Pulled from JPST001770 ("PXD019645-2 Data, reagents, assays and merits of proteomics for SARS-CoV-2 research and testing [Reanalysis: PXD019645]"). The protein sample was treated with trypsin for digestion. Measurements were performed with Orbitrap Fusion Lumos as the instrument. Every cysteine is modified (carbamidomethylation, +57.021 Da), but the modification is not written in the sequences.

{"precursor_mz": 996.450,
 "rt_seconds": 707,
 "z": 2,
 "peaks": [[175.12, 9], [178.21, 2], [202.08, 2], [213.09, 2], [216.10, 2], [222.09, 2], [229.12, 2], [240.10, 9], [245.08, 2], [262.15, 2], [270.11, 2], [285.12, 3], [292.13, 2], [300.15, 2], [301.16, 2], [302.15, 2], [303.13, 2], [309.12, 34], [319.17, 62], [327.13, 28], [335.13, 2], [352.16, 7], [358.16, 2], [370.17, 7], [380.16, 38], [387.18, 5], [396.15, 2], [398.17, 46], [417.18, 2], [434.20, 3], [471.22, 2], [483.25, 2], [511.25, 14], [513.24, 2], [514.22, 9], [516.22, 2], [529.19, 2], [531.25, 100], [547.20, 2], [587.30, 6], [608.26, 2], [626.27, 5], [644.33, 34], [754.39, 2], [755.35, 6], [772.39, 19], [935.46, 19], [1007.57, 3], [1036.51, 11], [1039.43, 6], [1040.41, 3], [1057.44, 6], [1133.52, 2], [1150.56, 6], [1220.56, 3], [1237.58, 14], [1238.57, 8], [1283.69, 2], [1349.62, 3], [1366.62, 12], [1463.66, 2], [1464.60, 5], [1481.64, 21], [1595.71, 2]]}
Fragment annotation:
175.12: y1 +R
262.15: y2 +S
319.17: y3 +G
434.20: y4 +D
531.25: y5 +P
644.33: y6 +L
772.39: y7 +Q
935.46: y8 +Y
1036.51: y9 +T
1237.58: y11 +SN
1366.62: y12 +E
1481.64: y13 +D
240.10: b2 +(pyro)-QQ
327.13: b3 +S
398.17: b4 +A
511.25: b5 +L
626.27: b6 +D
1057.44: b10
301.16: y3-H2O
302.15: y3-NH3
417.18: y4-NH3
513.24: y5-H2O
514.22: y5-NH3
1133.52: y10-NH3
1220.56: y11-NH3
222.09: b2-H2O
309.12: b3-H2O
380.16: b4-H2O
608.26: b6-H2O
1039.43: b10-H2O
1040.41: b10-NH3
370.17: a4
202.08: int SN
213.09: int PD
216.10: int QS
229.12: int LD
245.08: int DE
270.11: int PDG
285.12: int SNT-H2O
292.13: int YQ
300.15: int ALD
303.13: int SNT
358.16: int LDE
387.18: int SALD
Match: (pyro)-QQSALDESNTYQLPDGSR - 0.99
Elemental formula: C82H126N24O34
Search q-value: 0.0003
Neutral mass: 1990.885 Da